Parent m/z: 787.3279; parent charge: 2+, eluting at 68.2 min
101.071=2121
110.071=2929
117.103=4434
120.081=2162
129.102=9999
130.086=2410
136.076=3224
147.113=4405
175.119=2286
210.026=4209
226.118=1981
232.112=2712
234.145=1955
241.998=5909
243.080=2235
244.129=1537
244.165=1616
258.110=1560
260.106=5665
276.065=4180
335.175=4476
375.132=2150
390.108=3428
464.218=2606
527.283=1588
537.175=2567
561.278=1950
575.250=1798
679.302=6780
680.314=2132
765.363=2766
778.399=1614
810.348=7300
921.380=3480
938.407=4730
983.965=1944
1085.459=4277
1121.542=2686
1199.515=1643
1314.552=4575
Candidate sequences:
1. VC(+57.02)DNFQMSQEGMK	0.99
Elemental formula: C63H100N18O23S3; Calculated mass: 1572.6371 Da; Error: +2.6 ppm; Backbone bonds with an ion: 9 of 12; From protein: TBC1 domain family member 15 (DPMN_040920, A0A9D4CYG3); Location: 432-444; Residues the ladder does not order: V1-C2, S8-Q9, G11-M12
Fragment ions: y1 (147.113) | y3 (335.175) | y4 (464.218) | y6 (679.302) | y7 (810.348) | y8 (938.407) | y9 (1085.459) | y10 (1199.515) | y11 (1314.552) | b2 (260.106) | b3 (375.132) | y1-H2O (129.102) | y1-NH3 (130.086) | y5-NH3 (575.250) | y8-NH3 (921.380) | a2 (232.112) | internal QE (258.110) | internal C(+57.02)D (276.065) | internal C(+57.02)DN (390.108) | internal C(+57.02)DNF (537.175) | imm. Q (101.071) | imm. F (120.081)

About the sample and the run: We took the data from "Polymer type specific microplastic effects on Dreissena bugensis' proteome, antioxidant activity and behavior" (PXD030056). organism=Dreissena rostriformis bugensis. Quagga mussels (Dreissena bugensis) were exposed for nine days to microplastic particles of polyamide, polyethylene terephthalate, polystyrene or polylactic acid, or to ground mussel shell as a natural particle control. Behaviour, antioxidant enzyme activity and the digestive gland proteome were compared between exposure groups. Sample details: material: digestive gland. enzyme=trypsin. Acquisition was done on Q Exactive HF-X.